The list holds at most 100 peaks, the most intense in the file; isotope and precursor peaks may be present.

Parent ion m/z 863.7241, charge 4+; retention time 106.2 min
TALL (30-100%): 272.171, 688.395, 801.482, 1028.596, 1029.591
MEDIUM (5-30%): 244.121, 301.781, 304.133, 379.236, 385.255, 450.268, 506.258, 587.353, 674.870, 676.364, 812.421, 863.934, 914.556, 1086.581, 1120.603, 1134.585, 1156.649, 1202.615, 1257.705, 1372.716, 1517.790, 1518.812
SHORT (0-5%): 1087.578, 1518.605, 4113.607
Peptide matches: {"LASSFLSPISYHTLPPLAAIDTQNLLTTTLPR": 0.90}
Precursor error: -2.6 ppm
Cleavages seen: 12 of 31
Protein match: LYC1 C-terminal domain-containing protein (SMACR_03064, A0A8S8ZV68)
Species: Sordaria macrospora
Peak annotations: y2 at 272.171, y3 at 385.255, internal-PPLAA at 450.268, b5 at 506.258, y5 at 587.353, y6 at 688.395, y7 at 801.482, y8 at 914.556, y9 at 1028.596, y9 isotope at 1029.591, y10 at 1156.649, y11 at 1257.705, y12 at 1372.716, b14 at 1517.790

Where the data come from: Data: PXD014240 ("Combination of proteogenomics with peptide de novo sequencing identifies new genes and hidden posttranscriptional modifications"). Sampled organism(s): Sordaria macrospora. Sample details: strain: R19027 (wild type); genotype: wild type; genome: PRJNA391581; material: mycelium; time: 7 days; medium: BMM liquid medium; method: trypsin digestion, pH 8. Proteolysis: trypsin.